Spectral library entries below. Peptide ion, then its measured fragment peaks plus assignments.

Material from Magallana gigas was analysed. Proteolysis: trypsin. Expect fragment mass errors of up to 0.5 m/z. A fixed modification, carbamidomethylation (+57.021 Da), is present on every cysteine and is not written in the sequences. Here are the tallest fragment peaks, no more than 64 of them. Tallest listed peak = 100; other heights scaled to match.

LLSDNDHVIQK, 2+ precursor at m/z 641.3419
388.39 9 y3+
519.19 7
519.96 7
525.46 8
526.45 10
528.41 82 y9++
549.08 7
575.54 7
584.66 16
585.37 11
588.11 9
588.88 7
590.97 8
592.48 8
597.41 9
600.04 20
602.14 10
604.55 10
605.58 20
606.29 11
608.10 18
610.31 11
611.48 24
613.55 9
614.55 10
615.52 11
616.39 8
618.09 7
619.37 19
620.49 9
622.20 29
623.21 56
624.24 56
625.45 16
628.61 13
629.40 19
630.19 11
631.59 54
632.55 100 precursor-H2O++
633.41 17
706.73 10
718.89 10
722.63 10
725.47 9
729.01 22
731.46 18
732.60 20
751.48 20
759.26 7
765.70 9
766.96 7
779.53 8
781.63 10
782.58 10
795.49 7 b7+
837.50 7
853.53 11 y7+
894.47 11 b8+
1007.51 14 b9+
1052.43 10
1053.49 8
1055.49 30 y9+
1056.50 14 y9+ iso1
1135.56 7 b10+
Conf.: 99%

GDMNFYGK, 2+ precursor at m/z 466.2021
145.06 2
147.18 2
173.13 5 b2+
186.19 2 y2-H2O+
204.14 22 y2+
205.26 2
246.13 3
283.20 4
284.18 2
286.26 2
304.14 3 b3+
311.29 3
312.26 2
355.20 2
367.26 22 y3+
368.38 3 y3+ iso1
373.01 2
380.36 50 y6++
388.12 2
390.41 2
400.19 6 b4-H2O+
401.18 2
401.96 2
418.18 9 b4+
419.42 3
426.68 3
433.81 3
435.07 3
437.94 5
443.93 2
448.83 30
454.06 2
457.43 100 precursor-H2O++
458.37 6
459.72 2
493.14 4
514.33 30 y4+
515.27 7 y4+ iso1
519.94 2
542.61 28
543.44 9
544.54 2
547.30 2 b5-H2O+
548.20 9 b5-NH3+
549.21 2 b5-NH3+ iso1
565.17 11 b5+
566.18 3 b5+ iso1
616.22 4
616.95 2
628.31 32 y5+
629.27 11 y5+ iso1
630.37 2
665.19 3
693.22 5
710.27 5 b6-H2O+
711.26 13 b6-NH3+
712.31 5 b6-NH3+ iso1
728.26 12 b6+
729.28 4 b6+ iso1
759.37 37 y6+
760.37 14 y6+ iso1
769.28 2
775.50 2
785.35 2 b7+
Conf.: 99%